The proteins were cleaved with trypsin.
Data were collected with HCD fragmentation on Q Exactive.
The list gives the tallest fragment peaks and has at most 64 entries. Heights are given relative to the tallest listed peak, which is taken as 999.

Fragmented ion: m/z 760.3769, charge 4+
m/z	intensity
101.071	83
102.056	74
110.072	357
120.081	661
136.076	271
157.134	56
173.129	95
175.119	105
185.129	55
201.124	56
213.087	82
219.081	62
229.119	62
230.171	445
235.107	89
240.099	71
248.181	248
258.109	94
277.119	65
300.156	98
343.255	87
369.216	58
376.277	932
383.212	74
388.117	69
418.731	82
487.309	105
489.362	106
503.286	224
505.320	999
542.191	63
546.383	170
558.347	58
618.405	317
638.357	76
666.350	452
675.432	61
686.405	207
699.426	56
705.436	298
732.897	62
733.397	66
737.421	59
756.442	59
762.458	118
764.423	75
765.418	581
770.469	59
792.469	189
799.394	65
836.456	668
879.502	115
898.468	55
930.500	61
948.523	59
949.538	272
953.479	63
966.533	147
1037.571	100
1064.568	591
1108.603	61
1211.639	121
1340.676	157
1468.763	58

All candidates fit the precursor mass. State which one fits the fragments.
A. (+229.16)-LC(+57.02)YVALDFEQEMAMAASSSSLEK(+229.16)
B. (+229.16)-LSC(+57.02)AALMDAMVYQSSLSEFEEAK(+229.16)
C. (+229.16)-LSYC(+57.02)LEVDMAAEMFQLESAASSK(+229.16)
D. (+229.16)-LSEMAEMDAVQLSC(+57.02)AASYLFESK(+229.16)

Choice A ((+229.16)-LC(+57.02)YVALDFEQEMAMAASSSSLEK(+229.16)).

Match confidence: very strong
Identified fragments:
  101.071 imm. Q
  102.056 imm. E
  120.081 imm. F
  136.076 imm. Y
  157.134 int(AL-CO)
  173.129 int(SL-CO)
  185.129 int(AL)
  201.124 int(SL)
  229.119 int(LD)
  230.171 tag ion
  240.099 int(EQ-H2O)
  258.109 int(EQ)
  277.119 int(FE)
  300.156 int(ALD)
  343.255 b1
  376.277 y1
  487.309 y2-H2O
  503.286 b2
  505.320 y2
  618.405 y3
  638.357 a3
  666.350 b3
  705.436 y4
  737.421 a4
  765.418 b4
  792.469 y5
  836.456 b5
  879.502 y6
  948.523 y7-H2O
  949.538 b6
  966.533 y7
  1037.571 y8
  1064.568 b7
  1108.603 y9
  1211.639 b8
  1340.676 b9